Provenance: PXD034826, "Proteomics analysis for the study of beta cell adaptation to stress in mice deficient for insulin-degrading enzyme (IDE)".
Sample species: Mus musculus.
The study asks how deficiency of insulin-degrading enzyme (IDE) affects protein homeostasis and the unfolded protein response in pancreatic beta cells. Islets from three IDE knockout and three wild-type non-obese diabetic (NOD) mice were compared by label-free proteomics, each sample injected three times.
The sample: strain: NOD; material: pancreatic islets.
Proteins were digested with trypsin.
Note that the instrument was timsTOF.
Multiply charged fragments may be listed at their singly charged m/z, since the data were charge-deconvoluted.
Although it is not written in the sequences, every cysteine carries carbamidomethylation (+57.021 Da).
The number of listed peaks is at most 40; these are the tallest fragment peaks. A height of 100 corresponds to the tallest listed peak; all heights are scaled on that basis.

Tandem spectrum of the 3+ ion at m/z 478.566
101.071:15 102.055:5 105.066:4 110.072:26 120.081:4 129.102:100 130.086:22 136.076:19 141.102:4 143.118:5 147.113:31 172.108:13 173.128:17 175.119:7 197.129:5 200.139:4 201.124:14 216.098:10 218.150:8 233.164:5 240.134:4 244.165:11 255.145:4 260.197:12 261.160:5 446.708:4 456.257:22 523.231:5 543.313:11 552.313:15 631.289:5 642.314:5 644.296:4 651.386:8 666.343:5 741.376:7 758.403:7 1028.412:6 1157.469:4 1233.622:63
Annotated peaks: {"y1": 147.113, "y2": 260.197, "y5": 666.343, "b5": 631.289, "b8^2": 523.231, "b10^2": 644.296, "y1-H2O": 129.102, "y1-NH3": 130.086, "b2-NH3": 240.134, "b9-NH3": 1157.469, "Imm-Q": 101.071, "Imm-E": 102.055, "Imm-H": 110.072, "Imm-Y": 136.076}
First choice: KQCVDHYNEIK
Reliability: 99%
Mods: only the fixed ones | Bond coverage: 5 of 10 | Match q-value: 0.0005 | Organism: Mus musculus | Observed mass: 1432.676 Da | Residues the ladder does not order: K1-D5, Y7-N8